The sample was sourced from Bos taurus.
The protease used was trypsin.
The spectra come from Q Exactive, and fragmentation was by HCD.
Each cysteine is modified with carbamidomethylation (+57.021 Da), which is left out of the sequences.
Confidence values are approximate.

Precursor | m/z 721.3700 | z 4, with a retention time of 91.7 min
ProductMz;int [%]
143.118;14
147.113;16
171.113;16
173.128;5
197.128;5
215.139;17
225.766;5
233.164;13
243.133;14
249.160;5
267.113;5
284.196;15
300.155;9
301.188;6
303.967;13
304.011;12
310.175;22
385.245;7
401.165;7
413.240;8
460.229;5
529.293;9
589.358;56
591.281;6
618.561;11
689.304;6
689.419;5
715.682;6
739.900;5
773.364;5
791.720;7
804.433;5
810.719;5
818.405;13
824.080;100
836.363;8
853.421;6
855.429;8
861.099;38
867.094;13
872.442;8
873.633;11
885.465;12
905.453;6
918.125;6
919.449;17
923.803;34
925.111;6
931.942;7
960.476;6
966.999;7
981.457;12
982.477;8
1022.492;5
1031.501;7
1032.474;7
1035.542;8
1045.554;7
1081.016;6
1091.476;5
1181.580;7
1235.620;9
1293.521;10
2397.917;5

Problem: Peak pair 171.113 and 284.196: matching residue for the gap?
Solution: The distance between the peaks is 113.083, which fits the residue mass of leucine or isoleucine (L/I), 113.084.

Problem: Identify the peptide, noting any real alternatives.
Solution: LGIEPSTDHYYQVSDIRDALVTVYK - almost certain

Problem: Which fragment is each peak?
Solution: a2 143.118, y1 147.113, b2 171.113, internal IE-28 215.139, internal IE 243.133, b3 284.196, internal GIE 300.155, y2 310.175, a4 385.245, internal PSTD 401.165, b4 413.240, y10^2 589.358, y13^2 739.900, b21^3 791.720, y21^3 824.080, y22^3 867.094, y15^2 885.465, y24^3 923.803, y16^2 966.999, y17^2 1035.542, b19^2 1081.016, y21^2 1235.620